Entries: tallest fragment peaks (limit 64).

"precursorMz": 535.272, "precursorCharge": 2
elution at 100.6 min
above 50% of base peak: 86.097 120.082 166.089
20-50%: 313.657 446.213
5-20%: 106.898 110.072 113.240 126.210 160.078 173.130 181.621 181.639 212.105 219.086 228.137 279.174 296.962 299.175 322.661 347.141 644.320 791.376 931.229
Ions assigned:
166.089	y1
279.174	y2
228.137	b2
299.175	b3
446.213	b4
644.320	b6
347.141	int. QAM(ox)
86.097	imm(L/I)
120.082	imm(F)
Candidate: VQAM(ox)PTFIF
Reliability: very strong
Formula: C51H76N10O13S
Backbone bonds with an ion: 6 of 8
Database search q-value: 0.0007
Neutral mass: 1068.529 Da
Peptide ends: one end was not made by the enzyme
Order taken from the database: V1-Q2, P5-T6

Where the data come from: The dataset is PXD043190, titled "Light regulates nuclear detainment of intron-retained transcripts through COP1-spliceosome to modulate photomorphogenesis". The sample under study is from Arabidopsis thaliana. Proteins were proteolysed with trypsin. MS/MS on Orbitrap Fusion, fragmentation by HCD.